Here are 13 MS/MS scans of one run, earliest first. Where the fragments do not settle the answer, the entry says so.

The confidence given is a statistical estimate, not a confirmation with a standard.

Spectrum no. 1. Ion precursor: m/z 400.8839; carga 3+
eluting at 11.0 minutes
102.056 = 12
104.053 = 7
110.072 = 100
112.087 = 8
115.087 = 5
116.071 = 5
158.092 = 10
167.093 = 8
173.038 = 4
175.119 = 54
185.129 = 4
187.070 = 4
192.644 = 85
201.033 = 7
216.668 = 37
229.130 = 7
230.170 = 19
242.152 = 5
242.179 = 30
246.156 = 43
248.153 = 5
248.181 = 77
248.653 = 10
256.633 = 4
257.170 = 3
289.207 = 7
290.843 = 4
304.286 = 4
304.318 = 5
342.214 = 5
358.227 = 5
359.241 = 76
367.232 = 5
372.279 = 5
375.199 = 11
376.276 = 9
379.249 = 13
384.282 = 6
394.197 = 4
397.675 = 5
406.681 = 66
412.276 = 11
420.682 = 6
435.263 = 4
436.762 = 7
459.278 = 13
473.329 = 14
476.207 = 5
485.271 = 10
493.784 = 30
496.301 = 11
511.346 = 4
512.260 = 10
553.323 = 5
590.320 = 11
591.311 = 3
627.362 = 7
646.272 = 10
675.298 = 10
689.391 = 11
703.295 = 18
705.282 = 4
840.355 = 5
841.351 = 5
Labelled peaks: immonium E = 102.056, immonium M = 104.053, immonium H = 110.072, immonium R-NH3 = 112.087, y1-NH3 = 158.092, y1 = 175.119, intact tag = 230.170, y4²⁺ = 256.633, y3 = 375.199, b2 = 459.278, y4 = 512.260, b3 = 590.320, b4 = 689.391
Possible peptides:
- [TMT6plex]-TQMVHAER (probable, 90%)
- [TMT6plex]-TQMVHEAR (unlikely, 5%)

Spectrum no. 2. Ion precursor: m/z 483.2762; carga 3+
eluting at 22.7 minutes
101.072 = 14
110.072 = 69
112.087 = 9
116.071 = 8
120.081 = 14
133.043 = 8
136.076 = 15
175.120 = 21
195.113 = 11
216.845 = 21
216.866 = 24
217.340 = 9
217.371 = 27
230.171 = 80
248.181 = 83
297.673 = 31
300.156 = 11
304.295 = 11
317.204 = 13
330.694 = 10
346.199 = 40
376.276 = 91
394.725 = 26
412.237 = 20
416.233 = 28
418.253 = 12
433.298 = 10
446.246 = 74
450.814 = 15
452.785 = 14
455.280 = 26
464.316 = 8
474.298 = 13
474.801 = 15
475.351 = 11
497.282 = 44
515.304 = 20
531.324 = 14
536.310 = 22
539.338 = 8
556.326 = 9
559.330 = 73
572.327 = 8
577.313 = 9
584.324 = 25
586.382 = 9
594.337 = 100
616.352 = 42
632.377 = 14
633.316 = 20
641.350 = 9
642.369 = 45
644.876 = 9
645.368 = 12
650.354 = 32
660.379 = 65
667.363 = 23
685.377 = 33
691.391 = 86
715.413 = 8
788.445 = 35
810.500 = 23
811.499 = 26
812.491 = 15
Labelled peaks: immonium Q = 101.072, immonium R-NH3 = 112.087, y1 = 175.120, intact tag = 230.171, y5²⁺ = 297.673, b1 = 317.204, y6²⁺ = 346.199, y7²⁺ = 394.725, a2 = 418.253, b2 = 446.246, y4 = 497.282, b3 = 559.330, y5-NH3 = 577.313, y5 = 594.337, b4-H2O = 642.369, b4 = 660.379, y6 = 691.391, y7 = 788.445
Possible peptides:
- [TMT6plex]-SEITPPPPQPR (confident, 99%)

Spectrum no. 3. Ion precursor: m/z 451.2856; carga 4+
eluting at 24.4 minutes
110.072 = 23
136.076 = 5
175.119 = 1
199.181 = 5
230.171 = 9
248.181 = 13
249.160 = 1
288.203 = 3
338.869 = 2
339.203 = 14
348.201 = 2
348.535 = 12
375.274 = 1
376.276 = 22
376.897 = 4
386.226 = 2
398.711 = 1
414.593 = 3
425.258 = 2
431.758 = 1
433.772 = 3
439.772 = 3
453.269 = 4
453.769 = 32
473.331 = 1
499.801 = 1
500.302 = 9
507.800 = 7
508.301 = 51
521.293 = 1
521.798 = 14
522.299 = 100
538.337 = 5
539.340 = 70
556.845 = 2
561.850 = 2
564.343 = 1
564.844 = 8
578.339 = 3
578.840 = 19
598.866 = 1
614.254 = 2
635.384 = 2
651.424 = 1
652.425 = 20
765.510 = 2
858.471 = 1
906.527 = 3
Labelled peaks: immonium H = 110.072, immonium Y = 136.076, intact tag = 230.171, y1 = 376.276, y2 = 539.340, y5²⁺ = 561.850
Possible peptides:
- [TMT6plex]-IHTVEK[TMT6plex]PYK[TMT6plex] (probable, 90%)

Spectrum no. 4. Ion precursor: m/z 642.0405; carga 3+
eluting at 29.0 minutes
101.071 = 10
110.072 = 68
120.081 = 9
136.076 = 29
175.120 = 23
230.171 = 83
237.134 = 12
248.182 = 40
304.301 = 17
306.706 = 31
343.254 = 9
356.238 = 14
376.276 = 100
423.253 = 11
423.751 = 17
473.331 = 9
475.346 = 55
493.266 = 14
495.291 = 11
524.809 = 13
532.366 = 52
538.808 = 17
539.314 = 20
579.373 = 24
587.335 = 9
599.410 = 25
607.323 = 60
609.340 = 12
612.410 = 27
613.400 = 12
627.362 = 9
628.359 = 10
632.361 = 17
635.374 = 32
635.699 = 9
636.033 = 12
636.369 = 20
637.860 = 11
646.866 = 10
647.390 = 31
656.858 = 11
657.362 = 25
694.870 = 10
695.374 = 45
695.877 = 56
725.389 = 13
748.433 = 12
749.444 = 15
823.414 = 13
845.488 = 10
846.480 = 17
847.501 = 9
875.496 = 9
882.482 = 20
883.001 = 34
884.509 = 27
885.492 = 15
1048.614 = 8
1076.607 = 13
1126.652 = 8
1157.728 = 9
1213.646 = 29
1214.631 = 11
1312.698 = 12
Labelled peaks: immonium H = 110.072, intact tag = 230.171, y3²⁺ = 306.706, y4²⁺ = 356.238, y1 = 376.276, y2 = 475.346, b6²⁺ = 493.266, b8²⁺ = 607.323, y3 = 612.410, precursor-H2O³⁺ = 636.033, precursor-NH3³⁺ = 636.369, b9²⁺ = 656.858, b10²⁺ = 725.389, b8 = 1213.646, b9 = 1312.698
Possible peptides:
- [TMT6plex]-RENLENIDVHVK[TMT6plex] (probable, 90%)

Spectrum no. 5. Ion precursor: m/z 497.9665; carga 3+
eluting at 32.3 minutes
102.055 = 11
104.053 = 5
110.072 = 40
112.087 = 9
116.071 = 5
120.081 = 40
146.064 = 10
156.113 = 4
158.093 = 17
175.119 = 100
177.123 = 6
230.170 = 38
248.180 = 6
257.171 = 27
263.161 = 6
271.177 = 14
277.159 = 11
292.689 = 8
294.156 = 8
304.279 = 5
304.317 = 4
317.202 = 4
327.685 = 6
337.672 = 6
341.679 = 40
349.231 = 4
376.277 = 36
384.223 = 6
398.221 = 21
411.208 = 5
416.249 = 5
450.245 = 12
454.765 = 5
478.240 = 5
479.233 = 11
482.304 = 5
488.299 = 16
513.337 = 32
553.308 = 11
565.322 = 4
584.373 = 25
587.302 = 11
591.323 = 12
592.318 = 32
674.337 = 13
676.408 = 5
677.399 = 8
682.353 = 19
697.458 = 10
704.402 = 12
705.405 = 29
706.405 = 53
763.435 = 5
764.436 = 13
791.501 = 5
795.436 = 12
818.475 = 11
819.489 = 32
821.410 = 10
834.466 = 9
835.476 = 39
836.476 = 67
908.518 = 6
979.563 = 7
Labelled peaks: immonium E = 102.055, immonium H = 110.072, intact tag = 230.170, y2²⁺ = 257.171, b2²⁺ = 277.159, y3²⁺ = 292.689, b3²⁺ = 341.679, y4²⁺ = 349.231, y1 = 376.277, b4²⁺ = 398.221, b1 = 416.249, b5²⁺ = 454.765, y2 = 513.337, b2 = 553.308, y3 = 584.373, b3 = 682.353, y4 = 697.458, b4 = 795.436, b5 = 908.518, b6 = 979.563
Possible peptides:
- [TMT6plex]-WHELLAHK[TMT6plex] (confident, 99%)

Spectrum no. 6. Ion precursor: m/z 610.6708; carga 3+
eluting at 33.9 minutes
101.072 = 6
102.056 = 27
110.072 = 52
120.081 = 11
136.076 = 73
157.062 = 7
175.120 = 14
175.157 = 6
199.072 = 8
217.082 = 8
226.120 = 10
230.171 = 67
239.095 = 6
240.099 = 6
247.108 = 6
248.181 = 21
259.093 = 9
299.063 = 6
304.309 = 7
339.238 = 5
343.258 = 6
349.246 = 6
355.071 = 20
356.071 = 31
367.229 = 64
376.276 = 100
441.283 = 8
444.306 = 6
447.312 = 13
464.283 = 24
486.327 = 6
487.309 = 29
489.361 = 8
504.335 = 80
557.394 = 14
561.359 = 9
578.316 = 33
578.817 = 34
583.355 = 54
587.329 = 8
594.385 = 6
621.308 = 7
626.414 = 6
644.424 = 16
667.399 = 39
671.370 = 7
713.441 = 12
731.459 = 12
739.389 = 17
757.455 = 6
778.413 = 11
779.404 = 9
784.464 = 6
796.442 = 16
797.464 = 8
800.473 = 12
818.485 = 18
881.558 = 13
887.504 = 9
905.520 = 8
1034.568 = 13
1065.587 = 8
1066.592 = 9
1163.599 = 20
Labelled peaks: immonium Q = 101.072, immonium E = 102.056, immonium Y = 136.076, SE-H2O internal = 199.072, SE internal = 217.082, intact tag = 230.171, EE internal = 259.093, b1 = 343.258, y1 = 376.276, b2 = 444.306, y2-H2O = 486.327, y2-NH3 = 487.309, y2 = 504.335, b3 = 557.394, b4-H2O = 626.414, b4 = 644.424, y3 = 667.399, b5-H2O = 713.441, b5 = 731.459, y4-NH3 = 779.404, y4 = 796.442, b6-H2O = 800.473, b6 = 818.485, b7-H2O = 887.504, b7 = 905.520, b8 = 1034.568, b9 = 1163.599
Possible peptides:
- [TMT6plex]-ITLSSSSEEYQK[TMT6plex] (confident, 99%)

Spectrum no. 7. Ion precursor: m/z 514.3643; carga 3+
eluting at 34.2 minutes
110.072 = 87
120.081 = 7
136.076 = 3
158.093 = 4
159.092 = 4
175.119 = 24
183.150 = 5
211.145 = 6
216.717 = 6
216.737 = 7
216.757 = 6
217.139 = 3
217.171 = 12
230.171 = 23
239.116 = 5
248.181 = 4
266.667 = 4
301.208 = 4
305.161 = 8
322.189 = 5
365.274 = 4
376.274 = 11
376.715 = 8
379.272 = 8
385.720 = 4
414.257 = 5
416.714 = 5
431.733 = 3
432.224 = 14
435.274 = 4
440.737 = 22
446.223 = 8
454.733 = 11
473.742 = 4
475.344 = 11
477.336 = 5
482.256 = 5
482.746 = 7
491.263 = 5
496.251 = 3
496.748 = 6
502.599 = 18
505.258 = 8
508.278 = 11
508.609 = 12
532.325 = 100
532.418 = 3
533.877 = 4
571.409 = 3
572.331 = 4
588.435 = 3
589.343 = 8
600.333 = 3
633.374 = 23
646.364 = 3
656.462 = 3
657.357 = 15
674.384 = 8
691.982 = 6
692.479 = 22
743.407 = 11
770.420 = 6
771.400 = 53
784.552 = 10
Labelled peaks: intact tag = 230.171, b1 = 301.208, y1 = 376.274, b3²⁺ = 379.272, y2 = 475.344, b5²⁺ = 477.336, b6²⁺ = 533.877, y6²⁺ = 571.409, y3 = 588.435, y5 = 784.552
Possible peptides:
- [TMT6plex]-AVK[TMT6plex]PVLVK[TMT6plex] (probable, 90%)

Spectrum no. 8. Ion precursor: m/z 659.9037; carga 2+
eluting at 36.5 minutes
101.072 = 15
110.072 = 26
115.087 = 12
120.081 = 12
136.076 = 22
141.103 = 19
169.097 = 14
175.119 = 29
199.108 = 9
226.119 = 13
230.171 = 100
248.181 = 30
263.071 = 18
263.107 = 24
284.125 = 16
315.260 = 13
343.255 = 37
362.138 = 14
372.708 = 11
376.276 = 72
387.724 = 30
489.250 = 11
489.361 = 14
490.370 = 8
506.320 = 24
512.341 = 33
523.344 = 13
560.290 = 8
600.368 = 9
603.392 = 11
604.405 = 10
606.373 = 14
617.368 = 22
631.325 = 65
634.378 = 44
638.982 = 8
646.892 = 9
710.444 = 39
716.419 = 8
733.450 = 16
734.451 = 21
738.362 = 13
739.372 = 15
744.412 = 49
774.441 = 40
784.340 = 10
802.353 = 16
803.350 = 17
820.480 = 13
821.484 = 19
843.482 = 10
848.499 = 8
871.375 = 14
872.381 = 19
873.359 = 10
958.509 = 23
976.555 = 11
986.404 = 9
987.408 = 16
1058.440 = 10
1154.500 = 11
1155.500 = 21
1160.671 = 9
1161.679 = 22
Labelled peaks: immonium Q = 101.072, intact tag = 230.171, a1 = 315.260, b1 = 343.255, y1 = 376.276, y3 = 606.373, y5 = 848.499, y6 = 976.555
Possible peptides:
- [TMT6plex]-LQELTEK[TMT6plex] (possible, 55%)
- [TMT6plex]-LQEITEK[TMT6plex] (unlikely, 30%)

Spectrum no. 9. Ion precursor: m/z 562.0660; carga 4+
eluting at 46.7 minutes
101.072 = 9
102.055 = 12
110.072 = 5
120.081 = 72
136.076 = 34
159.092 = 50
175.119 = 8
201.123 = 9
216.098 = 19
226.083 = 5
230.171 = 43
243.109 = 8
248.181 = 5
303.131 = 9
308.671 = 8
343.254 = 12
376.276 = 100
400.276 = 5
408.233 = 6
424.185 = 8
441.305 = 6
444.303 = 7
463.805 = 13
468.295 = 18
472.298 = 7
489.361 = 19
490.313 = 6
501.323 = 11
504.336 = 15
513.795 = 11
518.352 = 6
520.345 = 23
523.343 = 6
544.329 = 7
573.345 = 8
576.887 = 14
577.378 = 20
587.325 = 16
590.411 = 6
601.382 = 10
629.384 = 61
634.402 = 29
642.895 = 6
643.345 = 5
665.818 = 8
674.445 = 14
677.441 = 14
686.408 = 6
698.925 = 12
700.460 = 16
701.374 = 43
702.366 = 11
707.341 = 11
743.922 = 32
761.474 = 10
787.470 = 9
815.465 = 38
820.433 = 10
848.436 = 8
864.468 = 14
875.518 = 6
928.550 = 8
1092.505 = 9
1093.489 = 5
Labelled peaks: immonium Q = 101.072, immonium E = 102.055, immonium W = 159.092, intact tag = 230.171, y1 = 376.276, b2 = 444.303, b3 = 501.323, y2 = 504.336, y3-NH3 = 544.329, b4 = 629.384, y4 = 674.445, y5 = 761.474, a5 = 787.470, b5 = 815.465, y6 = 875.518, b6 = 928.550
Possible peptides:
- [TMT6plex]-TLGQWIAENQNSLGQK[TMT6plex] (confident, 99%)

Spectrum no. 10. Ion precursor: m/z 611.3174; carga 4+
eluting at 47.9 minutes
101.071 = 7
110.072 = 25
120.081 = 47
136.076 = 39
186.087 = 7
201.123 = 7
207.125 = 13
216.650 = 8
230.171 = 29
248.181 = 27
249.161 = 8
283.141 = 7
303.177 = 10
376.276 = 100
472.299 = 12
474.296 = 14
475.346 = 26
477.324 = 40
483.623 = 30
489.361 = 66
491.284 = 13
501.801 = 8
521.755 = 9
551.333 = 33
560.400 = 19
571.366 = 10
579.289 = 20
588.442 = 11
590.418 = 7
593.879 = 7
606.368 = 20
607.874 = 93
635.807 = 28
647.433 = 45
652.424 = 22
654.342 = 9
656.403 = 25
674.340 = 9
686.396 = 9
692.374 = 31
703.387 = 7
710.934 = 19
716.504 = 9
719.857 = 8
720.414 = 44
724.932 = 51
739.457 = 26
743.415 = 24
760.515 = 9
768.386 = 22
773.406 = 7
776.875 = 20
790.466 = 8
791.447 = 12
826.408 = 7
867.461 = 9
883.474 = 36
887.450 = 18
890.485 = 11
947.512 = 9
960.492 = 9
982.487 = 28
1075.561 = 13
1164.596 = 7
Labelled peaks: immonium Q = 101.071, immonium H = 110.072, immonium F = 120.081, intact tag = 230.171, y2 = 303.177, b6²⁺ = 521.755, y4 = 579.289, b8²⁺ = 635.807, y5 = 692.374, b10²⁺ = 719.857, b11²⁺ = 776.875, y6 = 791.447, b12²⁺ = 826.408
Possible peptides:
- [TMT6plex]-EHDFFHLDPANVVLFEQR (probable, 90%)
Probable co-eluting peptide: [TMT6plex]-NFYNVDISYLK[TMT6plex] (3+, m/z 612.01): y1 = 376.276, y2 = 489.361, b2 = 491.284, y3 = 652.424, b3 = 654.342, y4 = 739.457, b4 = 768.386, b5 = 867.461, b6 = 982.487

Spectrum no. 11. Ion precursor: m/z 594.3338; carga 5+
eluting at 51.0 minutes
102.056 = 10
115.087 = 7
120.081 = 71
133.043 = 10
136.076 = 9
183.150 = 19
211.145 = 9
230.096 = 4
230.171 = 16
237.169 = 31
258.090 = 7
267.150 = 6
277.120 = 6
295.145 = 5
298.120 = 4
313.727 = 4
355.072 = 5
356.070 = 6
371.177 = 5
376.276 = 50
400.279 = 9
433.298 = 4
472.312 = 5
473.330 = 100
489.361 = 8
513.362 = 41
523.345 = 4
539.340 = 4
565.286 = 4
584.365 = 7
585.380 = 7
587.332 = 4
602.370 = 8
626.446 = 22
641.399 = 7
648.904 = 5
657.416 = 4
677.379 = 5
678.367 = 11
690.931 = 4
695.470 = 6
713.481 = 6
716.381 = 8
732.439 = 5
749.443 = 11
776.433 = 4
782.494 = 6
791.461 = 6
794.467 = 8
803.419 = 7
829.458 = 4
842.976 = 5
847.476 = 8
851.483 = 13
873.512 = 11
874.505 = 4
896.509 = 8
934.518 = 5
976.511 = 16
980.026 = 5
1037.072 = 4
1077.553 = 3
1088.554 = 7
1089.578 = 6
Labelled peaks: immonium E = 102.056, immonium F = 120.081, immonium C(cam) = 133.043, PC[Carbamidomethyl]-CO internal = 230.096, intact tag = 230.171, y2²⁺ = 237.169, PC[Carbamidomethyl] internal = 258.090, FF-CO internal = 267.150, FE internal = 277.120, FF internal = 295.145, PC[Carbamidomethyl]I internal = 371.177, y1 = 376.276, b2 = 400.279, K[TMT6plex]N internal = 472.312, y2 = 473.330, b3 = 513.362, y3-H2O = 584.365, y3 = 602.370, b4 = 626.446, b5-H2O = 695.470, b5 = 713.481, EDK[TMT6plex]N internal = 716.381, y4 = 749.443, b10²⁺ = 794.467, b11-NH3²⁺ = 842.976, b11²⁺ = 851.483, b6 = 873.512, y5 = 896.509, b13²⁺ = 980.026
Possible peptides:
- [TMT6plex]-GLLLSC[Carbamidomethyl]IEDK[TMT6plex]NPC[Carbamidomethyl]IFFEPK[TMT6plex] (confident, 99%)

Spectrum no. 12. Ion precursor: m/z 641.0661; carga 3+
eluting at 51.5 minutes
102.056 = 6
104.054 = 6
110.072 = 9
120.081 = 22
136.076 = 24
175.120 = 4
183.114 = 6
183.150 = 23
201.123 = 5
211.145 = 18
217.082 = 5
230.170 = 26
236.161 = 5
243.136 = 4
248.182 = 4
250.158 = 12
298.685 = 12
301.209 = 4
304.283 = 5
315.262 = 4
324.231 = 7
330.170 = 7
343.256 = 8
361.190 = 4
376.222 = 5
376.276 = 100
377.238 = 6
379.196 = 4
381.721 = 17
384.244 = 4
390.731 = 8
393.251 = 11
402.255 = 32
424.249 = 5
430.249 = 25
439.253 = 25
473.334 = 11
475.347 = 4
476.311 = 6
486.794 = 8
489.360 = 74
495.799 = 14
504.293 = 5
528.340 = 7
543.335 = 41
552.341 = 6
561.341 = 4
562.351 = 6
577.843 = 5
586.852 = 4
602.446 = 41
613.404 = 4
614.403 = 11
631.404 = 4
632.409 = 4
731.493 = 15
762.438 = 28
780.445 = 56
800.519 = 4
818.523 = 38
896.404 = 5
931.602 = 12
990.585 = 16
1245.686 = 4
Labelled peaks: immonium E = 102.056, LS-H2O internal = 183.114, PL-CO internal = 183.150, LS internal = 201.123, PL internal = 211.145, SE internal = 217.082, intact tag = 230.170, EL internal = 243.136, b1 = 301.209, PLL internal = 324.231, y1 = 376.276, PPPS internal = 379.196, b2-H2O = 384.244, b2 = 402.255, y2 = 489.360, y3 = 602.446, y4 = 731.493, b6-H2O = 762.438, b6 = 780.445, y5-H2O = 800.519, y5 = 818.523, y6 = 931.602, b8 = 990.585
Possible peptides:
- [TMT6plex]-ATPPPSPLLSELLK[TMT6plex] (confident, 99%)

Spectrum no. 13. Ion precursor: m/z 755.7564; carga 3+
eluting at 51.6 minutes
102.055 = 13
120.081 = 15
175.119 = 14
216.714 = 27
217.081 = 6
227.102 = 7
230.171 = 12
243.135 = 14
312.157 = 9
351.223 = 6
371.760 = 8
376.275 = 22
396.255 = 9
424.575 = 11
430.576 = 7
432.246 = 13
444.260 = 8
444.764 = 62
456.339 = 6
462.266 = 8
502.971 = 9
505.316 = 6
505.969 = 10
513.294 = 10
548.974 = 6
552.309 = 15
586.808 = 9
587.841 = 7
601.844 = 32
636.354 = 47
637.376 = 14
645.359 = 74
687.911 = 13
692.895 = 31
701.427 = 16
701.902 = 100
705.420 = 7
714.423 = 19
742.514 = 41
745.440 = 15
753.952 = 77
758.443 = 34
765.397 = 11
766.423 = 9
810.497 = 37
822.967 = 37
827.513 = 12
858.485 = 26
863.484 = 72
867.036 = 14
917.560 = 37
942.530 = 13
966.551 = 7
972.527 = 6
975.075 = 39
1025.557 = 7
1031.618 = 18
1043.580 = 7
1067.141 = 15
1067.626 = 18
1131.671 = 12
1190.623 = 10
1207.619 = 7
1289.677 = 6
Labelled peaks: immonium E = 102.055, immonium F = 120.081, intact tag = 230.171, y1 = 376.275, y5²⁺ = 432.246, b2 = 456.339, y3 = 637.376, b4 = 714.423, y4 = 766.423, b5 = 827.513, y5 = 863.484, b6 = 942.530, b7-H2O = 1025.557, b7 = 1043.580, b8 = 1190.623, b9 = 1289.677
Possible peptides:
- [TMT6plex]-ILEEIDTM[Oxidation]VLPENFK[TMT6plex] (confident, 99%)

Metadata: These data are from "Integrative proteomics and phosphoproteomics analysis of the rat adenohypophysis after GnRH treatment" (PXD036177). This sample is of Rattus norvegicus origin. The study asks how gonadotropin-releasing hormone (GnRH) stimulation changes protein abundance and protein phosphorylation in the rat adenohypophysis, in relation to FSH synthesis and secretion. Male rats received a GnRH analog (gonadorelin) or served as negative controls, three pooled replicates per group. Samples were TMT-labelled, combined, fractionated by high-pH HPLC and analysed for the proteome and an IMAC-enriched phosphoproteome. Sample details: material: adenohypophysis; multiplexed conditions: negative control and GnRH (gonadorelin) treated. Enzyme: trypsin. For these measurements the instrument was Q Exactive HF and fragmentation was done by HCD.